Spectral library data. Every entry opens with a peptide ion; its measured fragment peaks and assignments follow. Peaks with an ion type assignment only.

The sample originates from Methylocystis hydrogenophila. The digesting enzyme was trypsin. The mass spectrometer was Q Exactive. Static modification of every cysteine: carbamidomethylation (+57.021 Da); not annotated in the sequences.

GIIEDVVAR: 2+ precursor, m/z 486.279
72.082	8	imm(V)
84.045	2	imm(E-H2O)
86.097	100	imm(L/I)
102.055	2	imm(E)
143.118	43	a2
171.113	21	b2
175.119	8	y1
215.139	10	int. IE-CO
229.130	2	y2-NH3
243.134	9	int. IE
246.155	4	y2
284.197	4	b3
345.224	6	y3
358.161	4	int. IED
401.227	3	y7²⁺
444.293	12	y4
559.320	27	y5
670.353	4	y6-H2O
688.362	42	y6
801.446	27	y7
P(correct): 99%

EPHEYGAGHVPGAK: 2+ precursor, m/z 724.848
110.072	12	imm(H)
129.102	5	y1-H2O
130.086	2	y1-NH3
147.113	4	y1
155.081	3	int. PG
199.108	3	a2
218.150	4	y2
226.119	7	int. PGA
235.119	5	int. PH
239.114	3	int. HE-CO
249.098	3	int. HE-H2O
267.109	12	int. HE
275.171	5	y3
346.151	9	b3-H2O
354.212	5	y4-H2O
364.162	6	b3
372.224	100	y4
412.162	2	int. HEY-H2O
430.175	3	int. HEY
471.292	6	y5
475.192	11	b4-H2O
480.703	4	b9-H2O²⁺
489.707	2	b9²⁺
493.206	3	b4
530.237	4	b10-H2O²⁺
543.274	2	y11²⁺
602.793	3	y12-H2O²⁺
611.802	56	y12²⁺
638.255	6	b5-H2O
656.272	2	b5
660.329	15	y13²⁺
665.373	4	y7
695.279	3	b6-H2O
715.844	43	parent-H2O²⁺
766.314	3	b7-H2O
793.431	12	y9
956.494	19	y10
960.394	16	b9-H2O
978.404	5	b9
1049.477	3	a10
1059.466	15	b10-H2O
1077.476	8	b10
1085.536	11	y11
1222.595	4	y12
P(correct): 99%

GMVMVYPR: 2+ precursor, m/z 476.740
70.066	10	imm(P)
72.082	76	imm(V)
104.053	9	imm(M)
136.076	4	imm(Y)
161.074	57	a2
175.119	14	y1
189.069	69	b2
203.121	35	int. MV-CO
231.116	19	int. MV
255.145	20	y2-NH3
272.172	15	y2
288.138	33	b3
330.185	1	int. VMV
333.176	4	y5²⁺
418.209	7	y3-NH3
419.177	3	b4
435.235	36	y3
534.304	71	y4
665.343	100	y5
764.413	41	y6
P(correct): 99%

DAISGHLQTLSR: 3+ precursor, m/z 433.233
110.072	39	imm(H)
158.092	2	y1-NH3
159.076	92	a2
167.093	6	int. GH-CO
169.060	2	b2-H2O
173.128	10	int. IS-CO
175.119	11	y1
187.071	33	b2
195.088	13	int. GH
201.123	6	int. IS
223.155	5	int. HL-CO
245.124	3	y2-NH3
251.150	8	int. HL
262.151	8	y2
264.109	9	int. SGH-H2O
272.163	2	a3
282.119	38	int. SGH
300.154	3	b3
308.171	4	int. GHL
375.235	7	y3
395.204	17	int. ISGH
418.740	3	y7-H2O²⁺
419.235	3	y7-NH3²⁺
427.746	46	y7²⁺
456.256	23	y8²⁺
476.283	19	y4
490.768	12	y9-H2O²⁺
499.772	100	y9²⁺
547.311	6	y10-H2O²⁺
556.314	31	y10²⁺
586.329	5	y5-H2O
587.318	4	y5-NH3
604.341	51	y5
700.404	3	y6-NH3
717.425	60	y6
854.480	3	y7
911.509	7	y8
998.537	6	y9
P(correct): 99%